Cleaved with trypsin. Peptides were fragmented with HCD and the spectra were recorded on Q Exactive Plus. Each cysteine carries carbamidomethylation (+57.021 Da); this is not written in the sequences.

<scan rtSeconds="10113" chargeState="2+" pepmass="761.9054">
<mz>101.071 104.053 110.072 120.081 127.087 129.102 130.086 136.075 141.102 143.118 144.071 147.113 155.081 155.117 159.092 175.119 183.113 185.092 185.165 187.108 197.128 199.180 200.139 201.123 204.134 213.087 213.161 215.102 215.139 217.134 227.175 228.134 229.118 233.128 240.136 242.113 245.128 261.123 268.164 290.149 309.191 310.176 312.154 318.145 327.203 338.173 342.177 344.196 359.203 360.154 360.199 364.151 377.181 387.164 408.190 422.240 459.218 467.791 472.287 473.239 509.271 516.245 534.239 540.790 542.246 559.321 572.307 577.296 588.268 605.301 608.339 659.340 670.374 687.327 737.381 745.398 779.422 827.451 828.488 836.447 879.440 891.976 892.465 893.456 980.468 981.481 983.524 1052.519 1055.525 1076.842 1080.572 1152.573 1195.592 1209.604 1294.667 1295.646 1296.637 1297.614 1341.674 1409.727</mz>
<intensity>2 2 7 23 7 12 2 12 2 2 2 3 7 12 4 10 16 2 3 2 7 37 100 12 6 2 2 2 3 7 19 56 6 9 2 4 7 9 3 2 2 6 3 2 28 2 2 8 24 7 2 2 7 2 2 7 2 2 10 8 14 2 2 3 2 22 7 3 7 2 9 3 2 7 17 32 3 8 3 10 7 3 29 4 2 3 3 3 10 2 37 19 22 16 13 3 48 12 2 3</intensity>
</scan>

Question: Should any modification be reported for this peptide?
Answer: No, none.

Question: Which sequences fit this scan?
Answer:
1. LLSGPYFWSLPSR (99%)

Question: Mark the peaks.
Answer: imm(F) at 120.081 | imm(Y) at 136.075 | imm(W) at 159.092 | y1 at 175.119 | a2 at 199.180 | b2 at 227.175 | int(SGP) at 242.113 | y2-NH3 at 245.128 | int(GPY) at 318.145 | y3-NH3 at 342.177 | y3 at 359.203 | int(PYF) at 408.190 | y4 at 472.287 | y5 at 559.321 | y10^2 at 605.301 | y6 at 745.398 | y7 at 892.465 | y8 at 1055.525 | y9 at 1152.573 | y10 at 1209.604 | y11 at 1296.637 | y12 at 1409.727
Likely co-fragmented peptide: NLVDPFVEVSFAGK, charge 2, m/z 761.40; its peaks: y1 at 147.113 | y2 at 204.134 | b2 at 228.134 | b3 at 327.203 | y4 at 422.240 | y5 at 509.271 | y6 at 608.339 | y7 at 737.381 | y8 at 836.447 | y9 at 983.524 | y10 at 1080.572 | y11 at 1195.592 | y12 at 1294.667